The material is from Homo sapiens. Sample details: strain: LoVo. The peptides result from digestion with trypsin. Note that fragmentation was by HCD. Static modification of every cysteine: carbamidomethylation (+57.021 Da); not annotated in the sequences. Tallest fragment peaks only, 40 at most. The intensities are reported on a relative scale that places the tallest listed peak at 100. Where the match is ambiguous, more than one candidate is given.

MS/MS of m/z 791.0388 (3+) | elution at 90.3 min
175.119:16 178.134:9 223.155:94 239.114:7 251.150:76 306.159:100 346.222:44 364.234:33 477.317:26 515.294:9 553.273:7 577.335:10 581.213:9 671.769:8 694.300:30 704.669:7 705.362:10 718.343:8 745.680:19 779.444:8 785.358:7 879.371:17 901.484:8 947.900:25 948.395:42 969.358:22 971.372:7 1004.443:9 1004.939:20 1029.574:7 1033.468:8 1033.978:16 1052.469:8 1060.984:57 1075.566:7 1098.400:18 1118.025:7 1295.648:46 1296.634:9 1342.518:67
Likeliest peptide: HILIHTGEKPFECDICDMR
Probability: 99%
Modified residues: only the fixed ones
Molecular formula: C101H159N29O31S3
Calculated monoisotopic mass: 2370.0919 Da
Error: +1.1 ppm
Intensity explained: 84%
Bond coverage: 12 of 18
Protein match: Zinc finger protein 740 (ZNF740, Q8NDX6)
Protein positions: 119-137
Residues whose order the peaks leave open: H1-I2, T6-E8, P10-F11, C13-D14, C16-D17
Ions assigned:
m/z 175.119: y1
m/z 306.159: y2
m/z 581.213: y4
m/z 694.300: y5
m/z 969.358: y7
m/z 1098.400: y8
m/z 1342.518: y10
m/z 671.769: y10++
m/z 879.371: y14++
m/z 947.900: y15++
m/z 1004.443: y16++
m/z 1060.984: y17++
m/z 251.150: b2
m/z 364.234: b3
m/z 477.317: b4
m/z 901.484: b8
m/z 1029.574: b9
m/z 515.294: b9++
m/z 1033.468: b17++
m/z 1052.469: y17-NH3++
m/z 346.222: b3-H2O
m/z 223.155: a2
m/z 785.358: p-NH3+++
m/z 239.114: internal HT
m/z 948.395: y15++ 13C
m/z 1004.939: y16++ 13C
m/z 1033.978: b17++ 13C